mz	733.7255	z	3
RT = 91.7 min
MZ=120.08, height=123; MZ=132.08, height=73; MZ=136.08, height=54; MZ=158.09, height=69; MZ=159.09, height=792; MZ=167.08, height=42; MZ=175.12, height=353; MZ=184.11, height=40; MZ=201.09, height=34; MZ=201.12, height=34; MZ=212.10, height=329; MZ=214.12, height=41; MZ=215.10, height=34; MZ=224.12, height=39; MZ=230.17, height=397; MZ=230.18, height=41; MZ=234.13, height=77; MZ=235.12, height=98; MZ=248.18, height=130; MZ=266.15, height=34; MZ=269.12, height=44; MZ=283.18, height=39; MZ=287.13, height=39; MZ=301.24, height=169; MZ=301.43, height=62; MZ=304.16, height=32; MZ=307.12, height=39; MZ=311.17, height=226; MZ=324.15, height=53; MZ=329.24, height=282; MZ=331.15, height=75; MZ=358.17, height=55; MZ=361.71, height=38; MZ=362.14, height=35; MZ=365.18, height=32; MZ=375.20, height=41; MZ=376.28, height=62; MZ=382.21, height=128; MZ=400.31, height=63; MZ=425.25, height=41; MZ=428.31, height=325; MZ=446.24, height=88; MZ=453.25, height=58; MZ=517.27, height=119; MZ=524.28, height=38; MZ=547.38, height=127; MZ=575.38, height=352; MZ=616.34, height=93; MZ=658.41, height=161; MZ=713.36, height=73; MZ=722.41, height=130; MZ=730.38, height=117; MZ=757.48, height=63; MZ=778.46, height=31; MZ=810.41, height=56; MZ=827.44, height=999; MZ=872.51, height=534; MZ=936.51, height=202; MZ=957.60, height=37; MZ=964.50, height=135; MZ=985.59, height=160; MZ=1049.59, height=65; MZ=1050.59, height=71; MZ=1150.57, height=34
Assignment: [+229.1629]-VVFM[+15.9949]VDLWHPNVAAAER
Confidence in the match: 99%
Modified residues: a TMT 6/10/11-plex tag on the N-terminus and oxidation on M4 | Elemental formula: C98[13C]4H156N25[15N]O26S | Intensity explained: 88% | Bonds covered: 15 of 16 | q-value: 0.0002 | Precursor neutral mass: 2198.155 Da | Order taken from the database: V5-D6
Fragment ions: y1 (175.12), y2 (304.16), y3 (375.20), y4 (446.24), y5 (517.27), y6 (616.34), y7 (730.38), y8 (827.44), y9 (964.50), y10 (1150.57), b1 (329.24), b2 (428.31), b3 (575.38), b4 (722.41), b6 (936.51), b7 (1049.59), y1-17 (158.09), y2-17 (287.13), y3-17 (358.17), y7-17 (713.36), y8-17 (810.41), b4-64 (658.41), b5-64 (757.48), b6-64 (872.51), b7-64 (985.59), a1 (301.24), a2 (400.31), a3 (547.38), internal-PN-28 (184.11), internal-AE (201.09), internal-PN (212.10), internal-NV (214.12), internal-VD (215.10), internal-HP (235.12), internal-PNV (311.17), internal-WH (324.15), internal-M[+15.9949]VD (362.14), internal-PNVA (382.21), internal-PNVAA (453.25), internal-PNVAAA (524.28), F immonium (120.08), W immonium (159.09), whole tag (230.17), b7 iso1 (1050.59)

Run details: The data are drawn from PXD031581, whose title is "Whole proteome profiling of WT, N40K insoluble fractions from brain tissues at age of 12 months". The biological material was derived from Mus musculus. Experimental condition: run type: fraction series; material: hippocampus; time: 12 months of age; extract: RIPA-insoluble fraction (8 M urea, 2% SDS); tmt mix: wild type and N40K transgenic; fraction: 28. Protein cleavage by trypsin. Tandem mass spectra were obtained on Q Exactive HF by means of HCD fragmentation.